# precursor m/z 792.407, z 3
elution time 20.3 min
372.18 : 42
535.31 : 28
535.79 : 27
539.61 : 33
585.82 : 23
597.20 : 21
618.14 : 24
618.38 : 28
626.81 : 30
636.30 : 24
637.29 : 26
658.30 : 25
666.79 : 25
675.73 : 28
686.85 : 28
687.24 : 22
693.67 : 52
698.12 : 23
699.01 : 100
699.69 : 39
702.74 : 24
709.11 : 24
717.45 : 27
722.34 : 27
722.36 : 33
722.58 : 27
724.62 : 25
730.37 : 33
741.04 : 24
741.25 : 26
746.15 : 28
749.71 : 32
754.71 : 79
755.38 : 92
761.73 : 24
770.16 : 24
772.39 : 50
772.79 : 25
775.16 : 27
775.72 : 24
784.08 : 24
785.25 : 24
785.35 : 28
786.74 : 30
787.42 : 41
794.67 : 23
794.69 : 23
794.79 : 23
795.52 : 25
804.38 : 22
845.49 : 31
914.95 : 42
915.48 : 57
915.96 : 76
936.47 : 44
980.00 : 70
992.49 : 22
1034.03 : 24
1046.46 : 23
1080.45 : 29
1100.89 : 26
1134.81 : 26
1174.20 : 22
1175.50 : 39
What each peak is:
mz,ion
618.38,y6
717.45,y7 +V
845.49,y8 +Q
535.31,y10++ +HS
585.82,y11++ +T
722.36,b14++
1034.03,b20-H2O++
786.74,precursor-NH3+++
Possible peptides:
1) IPAHQAADLSSNTHSQVLLTGSK - weak
Precursor neutral mass: 2374.199 Da

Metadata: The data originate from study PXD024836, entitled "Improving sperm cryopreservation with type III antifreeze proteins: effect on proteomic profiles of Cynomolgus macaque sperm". The sample: organism: Macaca fascicularis; material: sperm. Proteins were cut into peptides with trypsin. The instrument in this experiment was timsTOF Pro.